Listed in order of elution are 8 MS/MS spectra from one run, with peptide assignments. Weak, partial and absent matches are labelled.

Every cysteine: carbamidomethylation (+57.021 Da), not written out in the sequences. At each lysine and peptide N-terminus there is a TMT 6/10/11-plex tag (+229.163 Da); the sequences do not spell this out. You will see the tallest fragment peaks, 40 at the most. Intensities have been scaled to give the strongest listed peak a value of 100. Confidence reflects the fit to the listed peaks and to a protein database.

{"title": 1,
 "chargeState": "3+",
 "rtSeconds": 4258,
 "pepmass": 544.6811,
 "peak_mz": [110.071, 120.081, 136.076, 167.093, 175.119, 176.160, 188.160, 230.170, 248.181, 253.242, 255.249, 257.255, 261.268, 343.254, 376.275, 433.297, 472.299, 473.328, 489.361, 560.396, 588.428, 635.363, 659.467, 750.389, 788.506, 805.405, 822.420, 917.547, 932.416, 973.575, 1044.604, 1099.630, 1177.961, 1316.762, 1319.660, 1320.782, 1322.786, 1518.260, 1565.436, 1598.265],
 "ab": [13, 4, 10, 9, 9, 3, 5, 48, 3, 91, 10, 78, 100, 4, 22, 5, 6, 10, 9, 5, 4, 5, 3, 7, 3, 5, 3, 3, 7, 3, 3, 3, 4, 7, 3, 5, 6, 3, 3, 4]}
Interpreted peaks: 376.275 y1 | 489.361 y2 | 588.428 y3 | 659.467 y4 | 788.506 y5 | 917.547 y6 | 973.575 b4 | 1044.604 b5 | 230.170 tag ion
Candidate: KQEEAVLK, 90%
Formula: C65[13C]12H133N14[15N]3O20 | Calculated mass: 1631.0226 Da | Precursor error: -0.7 ppm

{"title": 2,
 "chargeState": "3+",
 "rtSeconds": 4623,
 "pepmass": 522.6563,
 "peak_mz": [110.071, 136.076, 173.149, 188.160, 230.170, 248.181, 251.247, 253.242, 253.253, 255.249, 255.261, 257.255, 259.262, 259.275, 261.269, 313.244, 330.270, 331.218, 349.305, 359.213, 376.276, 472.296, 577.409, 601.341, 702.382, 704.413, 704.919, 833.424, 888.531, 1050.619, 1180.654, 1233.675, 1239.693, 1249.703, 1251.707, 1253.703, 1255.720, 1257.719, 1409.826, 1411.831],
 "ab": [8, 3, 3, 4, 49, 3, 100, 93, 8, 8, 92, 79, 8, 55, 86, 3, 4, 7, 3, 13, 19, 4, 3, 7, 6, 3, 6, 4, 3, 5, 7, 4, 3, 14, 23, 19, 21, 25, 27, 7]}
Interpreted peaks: 376.276 y1 | 359.213 b1 | 472.296 b2 | 601.341 b3 | 702.382 b4 | 833.424 b5 | 331.218 a1 | 230.170 tag ion
Candidate: EIETMKK, 85%
Formula: C61[13C]12H127N12[15N]3O19S | Calculated mass: 1564.9467 Da | Precursor error: +0.2 ppm

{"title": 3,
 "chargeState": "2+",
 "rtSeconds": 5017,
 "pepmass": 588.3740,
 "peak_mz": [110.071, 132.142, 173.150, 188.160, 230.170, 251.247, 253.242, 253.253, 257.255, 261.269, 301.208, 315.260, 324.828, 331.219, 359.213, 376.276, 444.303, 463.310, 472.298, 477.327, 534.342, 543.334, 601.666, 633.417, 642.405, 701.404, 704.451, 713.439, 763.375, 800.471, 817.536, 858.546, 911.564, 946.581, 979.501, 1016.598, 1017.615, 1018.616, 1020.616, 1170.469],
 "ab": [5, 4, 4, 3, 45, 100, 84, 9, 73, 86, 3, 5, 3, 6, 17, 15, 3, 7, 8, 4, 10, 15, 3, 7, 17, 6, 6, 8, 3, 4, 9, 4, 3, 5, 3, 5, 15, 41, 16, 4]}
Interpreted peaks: 376.276 y1 | 463.310 y2 | 534.342 y3 | 633.417 y4 | 704.451 y5 | 817.536 y6 | 359.213 b1 | 472.298 b2 | 543.334 b3 | 642.405 b4 | 713.439 b5 | 800.471 b6 | 331.219 a1 | 444.303 a2 | 230.170 tag ion
Candidate: ELAVASK, 90%
Formula: C47[13C]8H96N10[15N]2O15 | Calculated mass: 1174.7327 Da | Precursor error: +0.6 ppm

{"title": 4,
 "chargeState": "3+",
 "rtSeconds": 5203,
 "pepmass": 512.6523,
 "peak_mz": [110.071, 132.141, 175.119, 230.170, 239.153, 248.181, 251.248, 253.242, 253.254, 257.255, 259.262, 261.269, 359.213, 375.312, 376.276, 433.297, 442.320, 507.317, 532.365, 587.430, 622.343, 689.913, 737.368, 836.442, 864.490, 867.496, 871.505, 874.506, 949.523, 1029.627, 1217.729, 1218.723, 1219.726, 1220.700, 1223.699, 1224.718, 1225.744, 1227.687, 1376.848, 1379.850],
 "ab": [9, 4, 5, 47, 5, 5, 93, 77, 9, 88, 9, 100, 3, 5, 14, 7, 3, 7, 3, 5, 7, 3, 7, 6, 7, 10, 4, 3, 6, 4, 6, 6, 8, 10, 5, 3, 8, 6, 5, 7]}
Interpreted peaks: 376.276 y1 | 507.317 y2 | 622.343 y3 | 737.368 y4 | 836.442 y5 | 949.523 y6 | 587.430 b1 | 1029.627 b5 | 230.170 tag ion
Candidate: KIVDDMK, 90%
Formula: C60[13C]12H125N12[15N]3O18S | Calculated mass: 1534.9361 Da | Precursor error: -0.7 ppm

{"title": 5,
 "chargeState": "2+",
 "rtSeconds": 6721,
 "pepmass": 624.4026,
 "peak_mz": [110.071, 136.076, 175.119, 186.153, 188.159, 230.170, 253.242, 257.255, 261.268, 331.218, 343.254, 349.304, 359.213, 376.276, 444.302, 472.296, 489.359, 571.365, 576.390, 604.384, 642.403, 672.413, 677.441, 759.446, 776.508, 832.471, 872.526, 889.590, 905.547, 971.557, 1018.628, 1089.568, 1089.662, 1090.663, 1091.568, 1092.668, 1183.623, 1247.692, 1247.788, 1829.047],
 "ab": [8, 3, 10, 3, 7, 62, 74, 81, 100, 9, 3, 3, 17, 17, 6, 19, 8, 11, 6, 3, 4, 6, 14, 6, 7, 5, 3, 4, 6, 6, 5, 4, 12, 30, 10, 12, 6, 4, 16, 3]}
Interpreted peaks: 376.276 y1 | 489.359 y2 | 576.390 y3 | 677.441 y4 | 776.508 y5 | 889.590 y6 | 359.213 b1 | 472.296 b2 | 571.365 b3 | 672.413 b4 | 759.446 b5 | 872.526 b6 | 331.218 a1 | 444.302 a2 | 1247.788 precursor | 230.170 tag ion
Candidate: ELVTSLK, 90%
Formula: C51[13C]8H104N10[15N]2O16 | Calculated mass: 1246.7902 Da | Precursor error: +0.3 ppm

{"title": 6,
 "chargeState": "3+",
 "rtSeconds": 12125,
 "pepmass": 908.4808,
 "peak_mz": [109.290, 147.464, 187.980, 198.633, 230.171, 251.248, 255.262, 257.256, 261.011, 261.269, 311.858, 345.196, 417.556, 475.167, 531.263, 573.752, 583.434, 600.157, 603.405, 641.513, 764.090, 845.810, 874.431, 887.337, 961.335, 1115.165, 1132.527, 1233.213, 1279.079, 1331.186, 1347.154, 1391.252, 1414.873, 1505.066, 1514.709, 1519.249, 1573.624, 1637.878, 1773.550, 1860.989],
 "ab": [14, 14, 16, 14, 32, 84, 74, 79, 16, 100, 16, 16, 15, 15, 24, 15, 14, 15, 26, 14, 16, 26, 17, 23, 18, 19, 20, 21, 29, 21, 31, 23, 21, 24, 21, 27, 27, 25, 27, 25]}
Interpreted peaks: 603.405 y3 | 345.196 b1 | 531.263 b3 | 874.431 b6 | 1132.527 b8 | 230.171 tag ion
Candidate: DGEITEEELREWIQYVQK, 55%

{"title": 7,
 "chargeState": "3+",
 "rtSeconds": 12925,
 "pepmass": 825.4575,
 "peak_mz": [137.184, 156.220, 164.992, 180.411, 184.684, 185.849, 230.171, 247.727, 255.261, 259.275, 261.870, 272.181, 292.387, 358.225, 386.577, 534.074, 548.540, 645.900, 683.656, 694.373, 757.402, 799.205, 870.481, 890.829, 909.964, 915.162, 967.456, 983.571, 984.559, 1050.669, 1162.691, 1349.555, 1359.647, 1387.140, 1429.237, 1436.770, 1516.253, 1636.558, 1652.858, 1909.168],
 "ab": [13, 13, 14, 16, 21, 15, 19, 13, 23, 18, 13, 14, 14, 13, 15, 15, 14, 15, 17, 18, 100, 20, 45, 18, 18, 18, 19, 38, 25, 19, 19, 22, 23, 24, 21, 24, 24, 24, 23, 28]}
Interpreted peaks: 694.373 y4 | 757.402 b6 | 870.481 b7 | 983.571 b8 | 230.171 tag ion
Candidate: TPGSANILLDDIEVLSCAK, 60%

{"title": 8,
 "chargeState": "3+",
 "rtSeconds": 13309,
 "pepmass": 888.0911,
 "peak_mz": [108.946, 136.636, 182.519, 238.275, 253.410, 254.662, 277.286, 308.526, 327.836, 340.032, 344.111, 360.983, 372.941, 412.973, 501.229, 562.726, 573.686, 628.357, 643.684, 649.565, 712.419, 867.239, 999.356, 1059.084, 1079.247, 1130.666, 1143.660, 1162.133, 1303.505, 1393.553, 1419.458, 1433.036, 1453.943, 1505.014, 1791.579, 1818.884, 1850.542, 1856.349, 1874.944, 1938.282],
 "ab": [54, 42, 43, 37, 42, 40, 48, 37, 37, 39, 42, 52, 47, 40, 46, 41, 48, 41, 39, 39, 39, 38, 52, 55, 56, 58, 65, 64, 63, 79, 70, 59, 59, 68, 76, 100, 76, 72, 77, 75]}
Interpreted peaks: none
Candidate: unknown

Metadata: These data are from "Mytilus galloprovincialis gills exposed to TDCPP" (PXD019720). Taxonomy: Mytilus galloprovincialis. Gill proteins extracted in urea/thiourea/CHAPS, pooled (4 gills), acetone-precipitated, reduced, alkylated, trypsin-digested, TMT6plex-labelled, high-pH reversed-phase fractionated (8 fractions); nanoLC-MS/MS on an LTQ Orbitrap Elite. Conditions of this sample: run type: fraction series; material: gills; mixed conditions: control, solvent control (acetone) and TDCPP 10 µg/L at 7 and 28 days; extract: high pH reversed-phase peptide fraction; fraction: fraction 5. Cleavage enzyme: trypsin. For these measurements the instrument was LTQ Orbitrap Elite.